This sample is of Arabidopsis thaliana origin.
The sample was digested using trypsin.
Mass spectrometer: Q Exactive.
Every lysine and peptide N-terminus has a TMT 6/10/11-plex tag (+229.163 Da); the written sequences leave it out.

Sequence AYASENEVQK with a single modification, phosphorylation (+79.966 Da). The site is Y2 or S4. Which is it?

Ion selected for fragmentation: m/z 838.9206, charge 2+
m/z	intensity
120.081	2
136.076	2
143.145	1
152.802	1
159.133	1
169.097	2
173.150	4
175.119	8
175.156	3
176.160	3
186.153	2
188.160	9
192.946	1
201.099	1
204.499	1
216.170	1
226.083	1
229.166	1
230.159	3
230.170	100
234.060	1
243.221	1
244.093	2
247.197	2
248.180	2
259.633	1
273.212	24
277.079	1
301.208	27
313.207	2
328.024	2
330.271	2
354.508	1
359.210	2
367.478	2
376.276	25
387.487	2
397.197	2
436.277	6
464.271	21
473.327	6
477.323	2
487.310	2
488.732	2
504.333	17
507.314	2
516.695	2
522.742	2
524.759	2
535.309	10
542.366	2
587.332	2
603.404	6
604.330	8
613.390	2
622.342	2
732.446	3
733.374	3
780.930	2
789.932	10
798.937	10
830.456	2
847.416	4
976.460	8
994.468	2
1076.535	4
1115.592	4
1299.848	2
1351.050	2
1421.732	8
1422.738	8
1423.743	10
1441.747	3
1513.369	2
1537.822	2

The observation of b2 at 464.271 and b3 at 535.309 is consistent with S4 and inconsistent with Y2. Site assignment: S4 (AYAS(ph)ENEVQK).

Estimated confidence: firm
What each peak is:
136.08,immonium Y
226.08,int. EN-H2O
230.17,tag ion
244.09,int. EN
273.21,a1
301.21,b1
376.28,y1
436.28,a2
464.27,b2
487.31,y2-NH3
504.33,y2
507.31,a3
535.31,b3
603.40,y3
604.33,b4-H3PO4
732.45,y4
733.37,b5-H3PO4
789.93,precursor-H3PO4(2+)
847.42,b6-H3PO4
976.46,b7-H3PO4
1115.59,y8-H3PO4